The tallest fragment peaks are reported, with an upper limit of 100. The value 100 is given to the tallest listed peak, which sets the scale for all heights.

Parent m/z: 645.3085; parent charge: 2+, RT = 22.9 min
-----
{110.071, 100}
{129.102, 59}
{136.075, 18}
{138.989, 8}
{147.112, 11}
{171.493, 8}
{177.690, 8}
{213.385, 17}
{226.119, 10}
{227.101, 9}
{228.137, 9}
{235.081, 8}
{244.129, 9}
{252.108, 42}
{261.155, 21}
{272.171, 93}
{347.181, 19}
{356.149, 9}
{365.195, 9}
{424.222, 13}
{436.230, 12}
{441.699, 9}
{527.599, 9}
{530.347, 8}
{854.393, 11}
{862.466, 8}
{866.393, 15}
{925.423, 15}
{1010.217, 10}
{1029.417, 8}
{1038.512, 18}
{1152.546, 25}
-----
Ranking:
* HNLAVDSEYNK: firm, 99%
Mods: none | Precursor mass error: -1.8 ppm | Bond coverage: 7 of 10 | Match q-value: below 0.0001 | Neutral mass: 1288.602 Da | Order not fixed by the main ion series: V5-E8
Peaks accounted for: 110.071 [H immonium] | 129.102 [y1-18] | 252.108 [b2] | 1152.546 [y10] | 261.155 [y2] | 347.181 [b3-18] | 1038.512 [y9] | 136.075 [Y immonium] | 866.393 [b8] | 925.423 [y8] | 424.222 [y3] | 436.230 [b4] | 147.112 [y1] | 854.393 [y7] | 365.195 [b3] | 244.129 [y2-17] | 235.081 [b2-17]

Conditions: Biological source: Maribacter sp. MAR_2009_72. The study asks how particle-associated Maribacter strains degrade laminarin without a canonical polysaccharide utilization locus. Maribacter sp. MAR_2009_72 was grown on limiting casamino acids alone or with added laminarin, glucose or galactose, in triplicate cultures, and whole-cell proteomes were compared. Sample details: strain: MAR_2009_72 (DSM 29384); material: cells; medium: HaHa_100V with 0.3 g/L casamino acids; treatment: galactose; dose: 2 g/L; time: harvest at OD600 0.25. Enzymatic digestion was performed using trypsin. Data were collected with HCD fragmentation on Q Exactive HF.